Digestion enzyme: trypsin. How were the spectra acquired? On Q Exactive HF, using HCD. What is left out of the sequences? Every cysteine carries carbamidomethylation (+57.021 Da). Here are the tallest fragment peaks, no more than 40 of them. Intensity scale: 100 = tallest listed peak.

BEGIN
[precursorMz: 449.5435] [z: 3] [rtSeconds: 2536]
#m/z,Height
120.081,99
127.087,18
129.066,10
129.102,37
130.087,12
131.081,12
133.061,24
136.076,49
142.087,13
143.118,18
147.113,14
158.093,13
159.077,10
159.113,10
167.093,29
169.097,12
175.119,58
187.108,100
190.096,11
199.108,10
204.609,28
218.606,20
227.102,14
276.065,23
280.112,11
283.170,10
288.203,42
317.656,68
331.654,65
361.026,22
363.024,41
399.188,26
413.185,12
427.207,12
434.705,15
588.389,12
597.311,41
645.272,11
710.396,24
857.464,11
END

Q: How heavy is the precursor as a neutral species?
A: Subtract 1.00728 from the m/z and multiply the result by 3: 1345.609 Da.

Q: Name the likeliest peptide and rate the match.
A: {"DVDCFLGLHDR": "99%"}

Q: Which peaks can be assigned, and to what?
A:
- immonium F, 120.08
- y1-NH3, 158.09
- y1, 175.12
- a2, 187.11
- y3, 427.21
- y5, 597.31
- y6, 710.40
- y7, 857.46

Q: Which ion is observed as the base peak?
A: The annotation at m/z 187.108 is a2, which stands for the first 2 residues (DV), charge 1+, minus CO.

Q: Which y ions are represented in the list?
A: y1, y3, y5, y6 and y7.